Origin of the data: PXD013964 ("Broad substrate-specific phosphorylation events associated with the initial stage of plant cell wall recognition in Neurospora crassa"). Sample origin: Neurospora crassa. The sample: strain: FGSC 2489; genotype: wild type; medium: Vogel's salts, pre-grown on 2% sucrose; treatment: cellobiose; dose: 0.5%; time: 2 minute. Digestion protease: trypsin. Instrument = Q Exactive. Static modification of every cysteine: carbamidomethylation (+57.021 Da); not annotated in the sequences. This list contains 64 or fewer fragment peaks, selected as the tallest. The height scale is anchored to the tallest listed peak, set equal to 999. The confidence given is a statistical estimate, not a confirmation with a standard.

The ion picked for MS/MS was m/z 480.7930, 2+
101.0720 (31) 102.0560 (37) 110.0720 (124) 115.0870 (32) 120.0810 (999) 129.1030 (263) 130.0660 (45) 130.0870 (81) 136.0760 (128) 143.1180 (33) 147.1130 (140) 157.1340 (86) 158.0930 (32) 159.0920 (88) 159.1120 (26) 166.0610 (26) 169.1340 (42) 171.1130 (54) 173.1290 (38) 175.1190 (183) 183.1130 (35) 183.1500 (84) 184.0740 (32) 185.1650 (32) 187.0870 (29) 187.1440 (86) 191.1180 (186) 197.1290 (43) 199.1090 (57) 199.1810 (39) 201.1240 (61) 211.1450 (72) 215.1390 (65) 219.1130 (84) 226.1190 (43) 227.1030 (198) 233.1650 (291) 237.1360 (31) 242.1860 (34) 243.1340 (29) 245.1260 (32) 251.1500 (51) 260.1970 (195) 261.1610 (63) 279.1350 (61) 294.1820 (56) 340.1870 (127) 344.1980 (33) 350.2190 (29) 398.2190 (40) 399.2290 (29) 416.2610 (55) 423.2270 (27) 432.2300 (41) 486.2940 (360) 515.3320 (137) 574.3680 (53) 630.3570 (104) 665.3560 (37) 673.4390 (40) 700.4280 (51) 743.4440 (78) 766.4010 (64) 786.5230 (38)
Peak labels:
- y1 +K, 147.1130
- y2 +L, 260.1970
- y4 +PE, 486.2940
- y6 +TI, 700.4280
- b2 +FL, 261.1610
- y1-H2O, 129.1030
- y1-NH3, 130.0870
- y2-H2O, 242.1860
- b3-H2O, 344.1980
- a2, 233.1650
- internal IPE, 340.1870
- imm E, 102.0560
- imm F, 120.0810
Candidates:
1) FLTIPELK [0.98]
Calculated monoisotopic mass: 959.5692 Da
Share of listed intensity explained: 46%
Bond coverage: 4 of 7
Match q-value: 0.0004
From protein: WD repeat protein (NCU03961, Q7RZA7)
Protein positions: 393-400
Protein's organism: Neurospora crassa